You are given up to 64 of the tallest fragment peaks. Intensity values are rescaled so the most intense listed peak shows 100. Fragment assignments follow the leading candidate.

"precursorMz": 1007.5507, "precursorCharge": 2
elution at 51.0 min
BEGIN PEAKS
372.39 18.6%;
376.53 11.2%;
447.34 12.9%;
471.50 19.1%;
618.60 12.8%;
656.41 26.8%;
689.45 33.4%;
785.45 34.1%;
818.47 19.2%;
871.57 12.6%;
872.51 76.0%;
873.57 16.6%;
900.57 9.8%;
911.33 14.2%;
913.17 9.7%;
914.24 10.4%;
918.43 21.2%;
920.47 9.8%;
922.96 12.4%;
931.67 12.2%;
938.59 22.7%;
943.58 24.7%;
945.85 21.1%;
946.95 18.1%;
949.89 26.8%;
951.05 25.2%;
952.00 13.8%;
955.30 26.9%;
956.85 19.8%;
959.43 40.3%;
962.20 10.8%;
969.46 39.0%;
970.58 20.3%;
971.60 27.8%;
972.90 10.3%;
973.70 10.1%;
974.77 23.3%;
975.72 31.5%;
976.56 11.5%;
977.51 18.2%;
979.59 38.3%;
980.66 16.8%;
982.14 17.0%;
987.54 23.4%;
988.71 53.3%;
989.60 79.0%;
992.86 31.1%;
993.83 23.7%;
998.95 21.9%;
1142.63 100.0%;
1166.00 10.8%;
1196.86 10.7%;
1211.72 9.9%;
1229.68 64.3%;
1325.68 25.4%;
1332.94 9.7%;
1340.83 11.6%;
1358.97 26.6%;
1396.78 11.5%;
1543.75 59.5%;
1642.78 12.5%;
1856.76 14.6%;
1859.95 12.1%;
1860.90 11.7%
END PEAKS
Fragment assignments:
- b2, 372.39
- y2, 447.34
- b5, 656.41
- y5, 689.45
- b6, 785.45
- y6, 818.47
- b7, 872.51
- b7 M+1, 873.57
- y7, 931.67
- b8, 969.46
- y8-NH3, 971.60
- y8, 988.71
- y10, 1142.63
- y11-H2O, 1211.72
- y11, 1229.68
- b12, 1325.68
- b13, 1396.78
- y14, 1543.75
- y15, 1642.78
Best hit: [TMT6plex]-AAVGQESPGGLEAGNAK[TMT6plex]
Assignment confidence: confident
Could also be: n/a
Modified residues: a TMT 6/10/11-plex tag on the N-terminus and a TMT 6/10/11-plex tag on K17
Error: -1.4 ppm
Intensity explained: 43%
Backbone bonds with an ion: 12 of 16
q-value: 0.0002
Protein match: Sister chromatid cohesion protein PDS5 homolog A (PDS5A, Q29RF7)
Protein positions: 1299-1315

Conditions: The sample was sourced from Homo sapiens. Sample details: fraction: 17. Protease: trypsin. Instrument: Orbitrap Fusion Lumos, CID. MS2 resolution: low (0.5 m/z tolerance).